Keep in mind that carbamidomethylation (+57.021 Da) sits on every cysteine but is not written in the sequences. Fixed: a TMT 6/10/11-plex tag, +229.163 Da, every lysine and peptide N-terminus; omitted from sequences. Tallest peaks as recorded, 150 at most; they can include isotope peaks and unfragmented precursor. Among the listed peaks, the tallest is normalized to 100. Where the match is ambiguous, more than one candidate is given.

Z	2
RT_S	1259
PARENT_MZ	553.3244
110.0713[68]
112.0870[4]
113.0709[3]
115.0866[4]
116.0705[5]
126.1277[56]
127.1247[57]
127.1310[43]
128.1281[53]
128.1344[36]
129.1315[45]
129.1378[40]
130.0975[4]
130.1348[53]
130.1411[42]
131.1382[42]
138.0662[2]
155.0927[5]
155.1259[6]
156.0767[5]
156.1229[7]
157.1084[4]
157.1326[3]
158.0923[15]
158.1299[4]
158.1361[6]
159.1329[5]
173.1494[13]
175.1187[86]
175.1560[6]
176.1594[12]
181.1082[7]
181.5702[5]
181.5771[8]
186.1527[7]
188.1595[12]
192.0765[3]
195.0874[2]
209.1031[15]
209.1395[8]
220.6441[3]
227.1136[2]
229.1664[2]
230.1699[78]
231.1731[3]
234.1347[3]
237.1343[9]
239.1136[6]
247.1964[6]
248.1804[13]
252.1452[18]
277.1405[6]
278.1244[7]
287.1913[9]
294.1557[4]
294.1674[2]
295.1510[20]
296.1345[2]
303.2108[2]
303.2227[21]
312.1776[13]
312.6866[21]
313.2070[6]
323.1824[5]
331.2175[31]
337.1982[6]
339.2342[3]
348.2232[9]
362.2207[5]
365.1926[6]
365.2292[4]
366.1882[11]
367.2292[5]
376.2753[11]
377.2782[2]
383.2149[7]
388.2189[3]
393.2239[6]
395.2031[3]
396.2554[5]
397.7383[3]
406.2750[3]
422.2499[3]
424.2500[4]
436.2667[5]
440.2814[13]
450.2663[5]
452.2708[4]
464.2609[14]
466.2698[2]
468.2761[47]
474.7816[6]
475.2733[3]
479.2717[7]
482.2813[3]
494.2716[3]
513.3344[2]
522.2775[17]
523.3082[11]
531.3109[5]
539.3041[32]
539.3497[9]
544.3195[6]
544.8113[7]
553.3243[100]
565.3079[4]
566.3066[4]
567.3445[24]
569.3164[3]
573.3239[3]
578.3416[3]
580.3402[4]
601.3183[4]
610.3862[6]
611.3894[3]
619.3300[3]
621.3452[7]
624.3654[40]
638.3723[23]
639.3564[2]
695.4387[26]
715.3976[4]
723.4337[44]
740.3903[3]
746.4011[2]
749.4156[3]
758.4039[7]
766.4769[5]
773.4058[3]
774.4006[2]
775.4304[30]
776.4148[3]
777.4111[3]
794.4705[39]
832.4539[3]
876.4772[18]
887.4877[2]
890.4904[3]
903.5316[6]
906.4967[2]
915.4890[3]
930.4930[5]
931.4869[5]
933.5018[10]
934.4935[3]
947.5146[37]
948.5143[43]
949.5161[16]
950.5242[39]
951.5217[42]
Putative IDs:
1. THVGVAHR, 0.99
Formula: C45[13C]4H81N16[15N]O12
Precursor error: -1.1 ppm
Bonds covered: 7 of 7
Source protein: Coiled-coil domain-containing protein 92 (Ccdc92, Q8VDN4)
Organism: Mus musculus
Residues whose order the peaks leave open: none
Matched peaks: 110.0713 Imm-H | 112.0870 Imm-R-NH3 | 126.1277 reporter | 127.1247 reporter | 127.1310 reporter | 128.1281 reporter | 128.1344 reporter | 129.1315 reporter | 129.1378 reporter | 130.1348 reporter | 130.1411 reporter | 131.1382 reporter | 157.1084 y1-H2O | 158.0923 y1-NH3 | 175.1187 y1 | 181.1082 int AH-CO | 209.1031 int AH | 209.1395 int HV-CO | 230.1699 tag ion | 231.1731 tag ion isotope | 237.1343 int HV | 294.1557 int HVG | 294.1674 y2-H2O | 295.1510 y2-NH3 | 303.2227 a1 | 312.1776 y2 | 312.6866 b4++ | 331.2175 b1 | 362.2207 b5++ | 365.1926 int GVAH | 366.1882 y3-NH3 | 383.2149 y3 | 388.2189 y7++ | 393.2239 int HVGV | 397.7383 b6++ | 440.2814 a2 | 450.2663 b2-H2O | 466.2698 b7++ | 468.2761 b2 | 482.2813 y4 | 522.2775 y5-NH3 | 539.3041 y5 | 539.3497 a3 | 544.3195 p-H2O++ | 544.8113 p-NH3++ | 553.3243 p++ | 567.3445 b3 | 621.3452 y6-NH3 | 624.3654 b4 | 638.3723 y6 | 695.4387 a5 | 723.4337 b5 | 758.4039 y7-NH3 | 766.4769 a6 | 775.4304 y7 | 794.4705 b6

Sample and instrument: The sample derives from Mus musculus. Recorded for this sample: strain: C57BL/6J background; material: hippocampus; time: postnatal day 20; extract: total proteome (phospho-enrichment flow-through), high-pH reversed-phase fraction; tmt mix: 5 control and 5 Ndr1/2 double knockout hippocampi; fraction: high-pH fraction 4. The digestion used trypsin. Instrument and fragmentation method: Orbitrap Eclipse, HCD.